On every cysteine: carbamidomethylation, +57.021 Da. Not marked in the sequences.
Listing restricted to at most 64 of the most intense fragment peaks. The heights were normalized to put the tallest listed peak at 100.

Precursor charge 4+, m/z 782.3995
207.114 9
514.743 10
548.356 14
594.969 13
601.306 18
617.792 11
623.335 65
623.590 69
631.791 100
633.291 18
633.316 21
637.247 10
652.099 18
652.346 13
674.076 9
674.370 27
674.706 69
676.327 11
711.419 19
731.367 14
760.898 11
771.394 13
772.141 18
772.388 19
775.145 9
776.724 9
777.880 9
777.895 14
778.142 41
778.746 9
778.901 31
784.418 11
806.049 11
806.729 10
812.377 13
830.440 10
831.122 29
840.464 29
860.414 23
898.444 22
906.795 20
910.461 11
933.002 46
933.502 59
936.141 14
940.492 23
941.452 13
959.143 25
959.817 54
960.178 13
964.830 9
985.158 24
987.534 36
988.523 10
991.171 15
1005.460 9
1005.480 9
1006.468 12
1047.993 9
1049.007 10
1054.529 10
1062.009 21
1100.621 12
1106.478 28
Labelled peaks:
- 631.791: b11(2+)
- 933.502: y15(2+) isotope
- 933.002: y15(2+)
- 778.142: precursor-NH3(4+)
- 987.534: y7
- 840.464: y6
- 1106.478: b10
- 674.370: y16(3+)
- 860.414: b22(3+)
- 633.316: b17(3+)
- 1062.009: b19-NH3(2+)
- 711.419: y5
- 548.356: y4
- 777.895: precursor-H2O(4+)
- 594.969: b16(3+)
- 1100.621: y8
- 676.327: b18(3+)
- 806.049: b21(3+)
- 637.247: b6
- 778.746: y19(3+)
- 964.830: y24(3+)
- 1005.460: b18-NH3(2+)
- 207.114: a2
Top candidate: SFGTEDRPTDRPVPARDEIFEYIIFR
Confidence: probable, 90%
Molecular formula: C141H212N38O43
Precursor error: +3.8 ppm
Explained intensity: 42%
Backbone bonds with an ion: 12 of 25
Order not shown by the fragments: S1-F2, G3-D6, P8-D10, P12-R16, I23-R26

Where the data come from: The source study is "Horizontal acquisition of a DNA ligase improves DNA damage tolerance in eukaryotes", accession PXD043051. The origin of the sample is Adineta vaga. The sample: material: whole animal soluble protein extract. Peptides were produced with trypsin as the protease. Spectrometer: timsTOF Pro.